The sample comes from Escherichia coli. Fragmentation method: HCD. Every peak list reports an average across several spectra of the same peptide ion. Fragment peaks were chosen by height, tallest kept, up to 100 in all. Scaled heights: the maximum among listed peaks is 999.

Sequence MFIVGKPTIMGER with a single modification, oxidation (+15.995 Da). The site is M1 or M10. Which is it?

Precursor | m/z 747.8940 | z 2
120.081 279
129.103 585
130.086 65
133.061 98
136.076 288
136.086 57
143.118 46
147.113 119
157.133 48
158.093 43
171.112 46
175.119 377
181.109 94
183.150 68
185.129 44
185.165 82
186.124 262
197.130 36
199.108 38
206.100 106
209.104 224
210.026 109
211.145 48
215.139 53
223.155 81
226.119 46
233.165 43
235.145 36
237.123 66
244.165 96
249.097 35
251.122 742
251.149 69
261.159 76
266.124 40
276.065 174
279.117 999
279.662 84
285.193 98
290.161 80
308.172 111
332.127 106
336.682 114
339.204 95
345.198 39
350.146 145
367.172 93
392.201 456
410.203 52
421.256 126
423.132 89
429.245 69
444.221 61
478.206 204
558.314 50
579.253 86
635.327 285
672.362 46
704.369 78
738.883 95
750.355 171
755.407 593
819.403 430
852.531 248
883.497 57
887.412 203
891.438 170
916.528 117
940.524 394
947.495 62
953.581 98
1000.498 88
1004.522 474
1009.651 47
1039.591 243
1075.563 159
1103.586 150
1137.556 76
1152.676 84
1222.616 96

The modification is placed on M10, which gives MFIVGKPTIM(ox)GER. Placement on M10 fits b(2) at 279.117, b(3) at 392.201 and y(9) at 1004.522; placement on M1 does not.

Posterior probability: 0.99
Fragment ions: 175.119 (y(1)), 819.403 (y(7)), 410.203 (y(7)²⁺), 947.495 (y(8)), 1004.522 (y(9)), 1103.586 (y(10)), 279.117 (b(2)), 392.201 (b(3)), 158.093 (y(1)-NH3), 444.221 (y(4)-CH4SO), 755.407 (y(7)-CH4SO), 883.497 (y(8)-CH4SO), 940.524 (y(9)-CH4SO), 1039.591 (y(10)-CH4SO), 1152.676 (y(11)-CH4SO), 251.122 (a(2)), 738.883 (precursor-H2O²⁺), 285.193 (int. VGK), 120.081 (imm(F))